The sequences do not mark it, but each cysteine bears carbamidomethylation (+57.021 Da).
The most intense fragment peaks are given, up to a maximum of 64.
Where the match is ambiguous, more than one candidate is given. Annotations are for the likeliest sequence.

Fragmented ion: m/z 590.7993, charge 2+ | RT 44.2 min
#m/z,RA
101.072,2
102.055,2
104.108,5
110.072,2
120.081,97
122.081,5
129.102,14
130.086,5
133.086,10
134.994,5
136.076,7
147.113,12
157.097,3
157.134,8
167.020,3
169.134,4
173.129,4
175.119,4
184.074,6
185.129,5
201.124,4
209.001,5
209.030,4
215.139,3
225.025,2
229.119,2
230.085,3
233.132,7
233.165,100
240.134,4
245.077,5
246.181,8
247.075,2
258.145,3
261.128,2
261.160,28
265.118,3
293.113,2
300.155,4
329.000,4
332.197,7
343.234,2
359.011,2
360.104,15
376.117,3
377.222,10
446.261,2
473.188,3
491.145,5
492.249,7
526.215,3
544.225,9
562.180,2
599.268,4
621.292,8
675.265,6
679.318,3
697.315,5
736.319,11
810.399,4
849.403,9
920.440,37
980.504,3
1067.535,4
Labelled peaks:
147.113  y1 +K
246.181  y2 +V
377.222  y3 +M
492.249  y4 +D
621.292  y5 +E
736.319  y6 +D
849.403  y7 +L
920.440  y8 +A
261.160  b2 +FI
332.197  b3 +A
129.102  y1-H2O
130.086  y1-NH3
233.165  a2
157.134  int. IA-CO
185.129  int. IA
229.119  int. LD
245.077  int. DE
247.075  int. DM
300.155  int. ALD
360.104  int. DED
376.117  int. EDM
473.188  int. LDED
491.145  int. DEDM
102.055  imm E
120.081  imm F
Best candidate: FIALDEDMVK, probability 0.99
Chemical formula: C53H85N11O17S | Monoisotopic mass: 1179.5846 Da | Intensity explained: 72% | Measured neutral mass: 1179.584 Da
Another precursor seems to contribute: ISGLIYEETR (2+), giving y1 175.119, b2 201.124, b3 258.145, y5 697.315, y6 810.399, y8 980.504, y9 1067.535

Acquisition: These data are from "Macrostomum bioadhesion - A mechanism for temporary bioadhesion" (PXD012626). Sampled organism(s): Macrostomum lignano. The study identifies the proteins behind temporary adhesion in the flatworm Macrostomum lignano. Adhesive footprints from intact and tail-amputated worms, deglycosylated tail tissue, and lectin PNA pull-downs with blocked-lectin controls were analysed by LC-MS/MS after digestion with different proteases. Cleavage enzyme: trypsin. Fragment spectra were generated by HCD and measured on Q Exactive.